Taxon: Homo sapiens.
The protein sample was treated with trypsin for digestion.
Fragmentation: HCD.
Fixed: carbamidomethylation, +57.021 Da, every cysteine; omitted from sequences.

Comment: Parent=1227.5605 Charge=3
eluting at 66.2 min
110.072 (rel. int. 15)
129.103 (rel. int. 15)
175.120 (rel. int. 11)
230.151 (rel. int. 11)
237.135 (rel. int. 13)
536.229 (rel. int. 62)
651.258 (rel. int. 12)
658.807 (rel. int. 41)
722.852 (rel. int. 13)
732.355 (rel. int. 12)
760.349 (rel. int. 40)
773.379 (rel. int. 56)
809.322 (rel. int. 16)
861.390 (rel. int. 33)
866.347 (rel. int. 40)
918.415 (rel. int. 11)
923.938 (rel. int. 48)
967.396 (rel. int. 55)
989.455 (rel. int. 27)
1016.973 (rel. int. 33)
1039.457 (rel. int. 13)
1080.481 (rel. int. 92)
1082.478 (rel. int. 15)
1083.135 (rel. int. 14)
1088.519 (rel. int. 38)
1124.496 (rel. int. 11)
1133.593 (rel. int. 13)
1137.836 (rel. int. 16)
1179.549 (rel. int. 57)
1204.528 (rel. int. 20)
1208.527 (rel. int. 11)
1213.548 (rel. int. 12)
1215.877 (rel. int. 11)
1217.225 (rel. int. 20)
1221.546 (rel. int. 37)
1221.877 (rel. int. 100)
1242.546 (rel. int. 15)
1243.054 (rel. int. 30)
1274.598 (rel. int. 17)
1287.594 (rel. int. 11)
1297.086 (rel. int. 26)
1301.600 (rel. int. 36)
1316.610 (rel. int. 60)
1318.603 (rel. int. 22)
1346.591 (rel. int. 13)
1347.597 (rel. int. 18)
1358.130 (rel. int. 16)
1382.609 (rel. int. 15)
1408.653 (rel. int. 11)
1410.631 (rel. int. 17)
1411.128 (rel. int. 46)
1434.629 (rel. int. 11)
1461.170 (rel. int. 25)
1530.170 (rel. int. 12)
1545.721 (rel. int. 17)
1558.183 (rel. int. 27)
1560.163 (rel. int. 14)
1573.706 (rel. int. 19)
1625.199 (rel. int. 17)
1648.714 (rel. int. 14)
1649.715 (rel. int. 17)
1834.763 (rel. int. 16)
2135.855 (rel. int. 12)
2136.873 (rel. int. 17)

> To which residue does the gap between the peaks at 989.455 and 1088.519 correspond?
Gap of 99.064 observed, consistent with residue mass 99.068 for valine (V).

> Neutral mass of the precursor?
3679.660 Da [(m/z − 1.00728) × 3].

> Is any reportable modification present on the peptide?
Negative.

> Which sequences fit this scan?
* LGTYMGHTGAVWCVDADWDTKHVLTGSADNSCR 0.99

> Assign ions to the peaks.
immonium H (110.07); y(1) (175.12); internal TK (230.15); internal HV (237.14); y(4) (536.23); y(5) (651.26); y(12)^2+ (658.81); y(13)^2+ (722.85); a(7) (732.36); b(7) (760.35); y(14)^2+ (773.38); y(7) (809.32); b(8) (861.39); y(8) (866.35); b(9) (918.42); y(16)^2+ (923.94); y(9) (967.40); b(10) (989.46); y(18)^2+ (1016.97); y(10) (1080.48); b(11) (1088.52); y(11) (1179.55); parent-H2O^3+ (1221.55); parent-NH3^3+ (1221.88); b(22)-H2O^2+ (1242.55); b(22)-NH3^2+ (1243.05); b(12) (1274.60); y(22)^2+ (1297.09); y(12) (1316.61); y(23)^2+ (1346.59); y(25)^2+ (1410.63); y(25)^2+ isotope (1411.13); b(13) (1434.63); y(26)^2+ (1461.17); y(14) (1545.72); y(28)^2+ (1558.18); b(15) (1648.71); b(15) isotope (1649.72); b(17) (1834.76); b(19) (2135.86); b(19) isotope (2136.87)

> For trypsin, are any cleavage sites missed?
Yes; the enzyme missed 1, after K21.

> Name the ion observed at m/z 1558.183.
m/z 1558.183 is y(28)^2+: the last 28 residues (GHTGAVWCVDADWDTKHVLTGSADNSCR), charge 2+.

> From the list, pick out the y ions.
y1, y4, y5, y7, y8, y9, y10, y11, y12, y13, y14, y16, y18, y22, y23, y25, y26 and y28.